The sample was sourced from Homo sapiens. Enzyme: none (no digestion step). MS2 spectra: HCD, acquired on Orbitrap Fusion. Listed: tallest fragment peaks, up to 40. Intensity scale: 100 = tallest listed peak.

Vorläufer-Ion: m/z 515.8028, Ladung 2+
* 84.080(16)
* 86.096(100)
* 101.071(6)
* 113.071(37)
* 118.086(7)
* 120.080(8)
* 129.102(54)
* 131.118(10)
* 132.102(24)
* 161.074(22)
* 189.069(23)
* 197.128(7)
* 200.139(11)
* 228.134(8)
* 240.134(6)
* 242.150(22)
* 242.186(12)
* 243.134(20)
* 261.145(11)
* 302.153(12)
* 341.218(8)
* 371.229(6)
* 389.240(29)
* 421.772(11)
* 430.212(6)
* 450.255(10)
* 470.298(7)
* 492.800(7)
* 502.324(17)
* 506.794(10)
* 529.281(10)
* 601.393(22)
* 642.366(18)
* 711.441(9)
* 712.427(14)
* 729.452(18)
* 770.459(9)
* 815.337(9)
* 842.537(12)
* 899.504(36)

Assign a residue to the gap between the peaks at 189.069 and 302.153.
The residue mass of leucine or isoleucine (L/I) is 113.084, which matches the gap of 113.084.

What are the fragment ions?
{"84.08": "imm K-NH3", "86.10": "imm L/I", "101.07": "imm Q", "132.10": "y1+", "161.07": "a2+", "189.07": "b2+", "200.14": "internal-QV-CO", "228.13": "internal-QV", "242.15": "internal-LQ", "242.19": "internal-LK", "243.13": "y2-H2O+", "261.15": "y2+", "302.15": "b3+", "341.22": "internal-LQV", "371.23": "y3-H2O+", "389.24": "y3+", "421.77": "y7++", "430.21": "b4+", "450.26": "b8++", "470.30": "internal-VLKE", "502.32": "y4+", "506.79": "prec-H2O++", "529.28": "b5+", "601.39": "y5+", "642.37": "b6+", "711.44": "y6-H2O+", "712.43": "y6-NH3+", "729.45": "y6+", "770.46": "b7+", "842.54": "y7+", "899.50": "b8+"}

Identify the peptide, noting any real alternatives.
1) GMLQVLKEL (confidence 99%)

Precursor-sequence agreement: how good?
By calculation the m/z is 515.8019, which means an error of +1.7 ppm.